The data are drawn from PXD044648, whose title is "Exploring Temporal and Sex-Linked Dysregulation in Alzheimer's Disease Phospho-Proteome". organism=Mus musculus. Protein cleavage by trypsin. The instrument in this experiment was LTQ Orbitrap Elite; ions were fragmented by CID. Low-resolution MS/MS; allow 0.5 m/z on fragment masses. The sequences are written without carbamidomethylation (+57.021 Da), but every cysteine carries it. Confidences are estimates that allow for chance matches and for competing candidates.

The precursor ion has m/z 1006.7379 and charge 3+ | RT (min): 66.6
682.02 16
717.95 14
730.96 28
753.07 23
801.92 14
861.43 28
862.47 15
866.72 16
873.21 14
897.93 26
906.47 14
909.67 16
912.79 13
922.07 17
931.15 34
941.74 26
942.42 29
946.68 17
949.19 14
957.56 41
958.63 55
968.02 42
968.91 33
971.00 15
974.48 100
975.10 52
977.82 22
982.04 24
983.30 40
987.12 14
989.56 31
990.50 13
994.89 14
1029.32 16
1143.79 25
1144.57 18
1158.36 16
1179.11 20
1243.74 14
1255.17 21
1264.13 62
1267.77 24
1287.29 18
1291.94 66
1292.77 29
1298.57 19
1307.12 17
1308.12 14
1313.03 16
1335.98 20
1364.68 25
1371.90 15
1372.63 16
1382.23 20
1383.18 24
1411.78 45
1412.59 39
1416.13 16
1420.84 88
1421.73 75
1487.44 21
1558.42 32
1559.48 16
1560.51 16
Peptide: S(+79.97)PATPQAKPDGAAGMAAEEEEDEYSGGLC
Reliability: fair, 65%
Other candidates: SPAT(+79.97)PQAKPDGAAGMAAEEEEDEYSGGLC, speculative, 35%
Measured neutral mass: 3017.192 Da
Identified fragments (top candidate):
682.02 16 b15-H3PO4++
717.95 14 ?
730.96 28 b15++
753.07 23 b17-H3PO4++
801.92 14 b17++
861.43 28 b8
862.47 15 b8 13C
866.72 16 b18++
873.21 14 ?
897.93 26 ?
906.47 14 ?
909.67 16 ?
912.79 13 ?
922.07 17 b19-H2O++
931.15 34 b19++
941.74 26 ?
942.42 29 ?
946.68 17 b20-H3PO4++
949.19 14 ?
957.56 41 ?
958.63 55 b9
968.02 42 ?
968.91 33 ?
971.00 15 ?
974.48 100 parent-H3PO4+++
975.10 52 ?
977.82 22 ?
982.04 24 ?
983.30 40 ?
987.12 14 ?
989.56 31 ?
990.50 13 ?
994.89 14 ?
1029.32 16 y9
1143.79 25 y22++
1144.57 18 ?
1158.36 16 y10
1179.11 20 y23++
1243.74 14 ?
1255.17 21 ?
1264.13 62 ?
1267.77 24 ?
1287.29 18 ?
1291.94 66 y25++
1292.77 29 ?
1298.57 19 ?
1307.12 17 b25++
1308.12 14 ?
1313.03 16 ?
1335.98 20 b26++
1364.68 25 ?
1371.90 15 b28-H3PO4++
1372.63 16 ?
1382.23 20 ?
1383.18 24 ?
1411.78 45 b28-H2O++
1412.59 39 ?
1416.13 16 ?
1420.84 88 b28++
1421.73 75 ?
1487.44 21 y13
1558.42 32 y14
1559.48 16 y14 13C
1560.51 16 ?